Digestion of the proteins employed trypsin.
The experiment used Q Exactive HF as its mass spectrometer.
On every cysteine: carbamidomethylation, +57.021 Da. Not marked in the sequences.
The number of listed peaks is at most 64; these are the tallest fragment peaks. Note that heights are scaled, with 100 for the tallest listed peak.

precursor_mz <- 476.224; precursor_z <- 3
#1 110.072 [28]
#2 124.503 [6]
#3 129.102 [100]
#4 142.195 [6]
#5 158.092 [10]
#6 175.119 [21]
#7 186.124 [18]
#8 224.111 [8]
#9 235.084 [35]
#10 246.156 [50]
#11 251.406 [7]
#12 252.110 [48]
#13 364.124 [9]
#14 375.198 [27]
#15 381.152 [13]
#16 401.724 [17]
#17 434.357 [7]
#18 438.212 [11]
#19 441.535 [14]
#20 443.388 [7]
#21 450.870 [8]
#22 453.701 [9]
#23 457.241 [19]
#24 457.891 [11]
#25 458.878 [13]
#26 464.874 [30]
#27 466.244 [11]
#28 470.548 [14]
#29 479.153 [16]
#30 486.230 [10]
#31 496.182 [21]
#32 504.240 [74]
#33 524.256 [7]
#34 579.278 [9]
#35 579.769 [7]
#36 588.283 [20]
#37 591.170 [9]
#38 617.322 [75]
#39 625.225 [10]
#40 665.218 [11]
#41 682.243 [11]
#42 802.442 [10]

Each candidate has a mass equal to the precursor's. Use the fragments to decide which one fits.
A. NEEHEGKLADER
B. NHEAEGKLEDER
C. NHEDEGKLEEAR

C, that is, NHEDEGKLEEAR.

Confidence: high, 99%
Marked peaks: 110.07 = imm. H, 158.09 = y1-NH3, 175.12 = y1, 186.12 = int GK, 224.11 = a2, 235.08 = b2-NH3, 246.16 = y2, 252.11 = b2, 364.12 = b3-NH3, 375.20 = y3, 381.15 = b3, 401.72 = y7++, 438.21 = y11+++, 453.70 = b8-NH3++, 457.24 = y8-H2O++, 466.24 = y8++, 470.55 = p-NH3+++, 479.15 = b4-NH3, 486.23 = y4-H2O, 496.18 = b4, 504.24 = y4, 579.28 = y10-H2O++, 579.77 = y10-NH3++, 588.28 = y10++, 617.32 = y5, 625.23 = b5, 665.22 = b6-NH3, 682.24 = b6, 802.44 = y7